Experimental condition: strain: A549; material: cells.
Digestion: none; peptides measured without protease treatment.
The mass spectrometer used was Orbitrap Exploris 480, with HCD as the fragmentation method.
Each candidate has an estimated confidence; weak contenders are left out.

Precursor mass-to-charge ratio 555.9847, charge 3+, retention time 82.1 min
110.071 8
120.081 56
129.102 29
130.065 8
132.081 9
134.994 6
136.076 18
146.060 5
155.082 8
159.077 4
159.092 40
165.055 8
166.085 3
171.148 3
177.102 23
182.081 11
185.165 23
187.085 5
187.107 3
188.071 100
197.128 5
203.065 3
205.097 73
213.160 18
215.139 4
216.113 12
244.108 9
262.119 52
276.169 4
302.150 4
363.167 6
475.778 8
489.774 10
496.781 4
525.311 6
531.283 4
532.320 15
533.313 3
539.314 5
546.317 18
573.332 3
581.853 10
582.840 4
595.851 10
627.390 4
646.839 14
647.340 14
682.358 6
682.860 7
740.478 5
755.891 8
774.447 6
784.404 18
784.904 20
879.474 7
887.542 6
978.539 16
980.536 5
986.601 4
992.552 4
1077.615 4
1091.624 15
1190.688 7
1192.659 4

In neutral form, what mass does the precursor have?
1664.932 Da, the result of (m/z minus 1.00728) times 3.

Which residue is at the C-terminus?
Tryptophan [W].

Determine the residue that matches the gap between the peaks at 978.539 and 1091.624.
The distance between the peaks is 113.085, which fits the residue mass of leucine or isoleucine (L/I), 113.084.

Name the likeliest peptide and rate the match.
GFFKKGDVVIVLTGW
Estimated probability: 0.99

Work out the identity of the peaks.
120.081 is Imm-F | 159.077 is int. TG | 159.092 is Imm-W | 177.102 is a2 | 185.165 is int. VI-CO | 187.085 is b2-H2O | 197.128 is int. LT-H2O | 205.097 is b2 | 213.160 is int. VI | 215.139 is int. LT | 244.108 is y2-H2O | 262.119 is y2 | 276.169 is int. FK | 363.167 is y3 | 489.774 is b9^2 | 546.317 is b10^2 | 595.851 is b11^2 | 879.474 is b8 | 978.539 is b9 | 1091.624 is b10 | 1190.688 is b11

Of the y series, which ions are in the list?
y2 and y3.

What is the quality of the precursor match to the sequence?
Error +2.0 ppm vs. calculated m/z 555.9836.